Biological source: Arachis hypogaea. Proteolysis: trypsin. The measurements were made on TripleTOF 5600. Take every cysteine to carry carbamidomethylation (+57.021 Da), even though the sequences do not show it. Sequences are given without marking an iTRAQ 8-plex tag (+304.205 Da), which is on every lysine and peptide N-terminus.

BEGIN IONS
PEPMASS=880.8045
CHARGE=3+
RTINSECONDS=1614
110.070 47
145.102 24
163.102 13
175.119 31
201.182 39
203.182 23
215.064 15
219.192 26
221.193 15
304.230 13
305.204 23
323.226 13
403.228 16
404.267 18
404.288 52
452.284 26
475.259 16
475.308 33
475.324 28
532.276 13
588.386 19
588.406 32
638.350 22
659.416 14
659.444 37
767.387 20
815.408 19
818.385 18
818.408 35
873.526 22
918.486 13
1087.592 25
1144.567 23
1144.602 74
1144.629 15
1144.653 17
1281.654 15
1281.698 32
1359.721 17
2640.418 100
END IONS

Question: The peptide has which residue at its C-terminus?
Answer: Arginine (R)

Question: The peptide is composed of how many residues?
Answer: The peptide is 22 residues long.

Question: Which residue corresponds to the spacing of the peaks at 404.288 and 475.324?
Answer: A difference of 71.036 is observed; it matches alanine (A), residue mass 71.037.

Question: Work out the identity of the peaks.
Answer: y1 175.119; y3 403.228; y4 532.276; y7 818.408; y10 1087.592; y11 1144.602; y12 1281.654; b1 404.288; b2 475.324; b3 588.406; b4 659.444; b6 873.526; b10 1359.721; parent 2640.418; Imm-H 110.070

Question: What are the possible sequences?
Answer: VALAVDQTQEHGGLVSAQEVER
Probability correct: 99%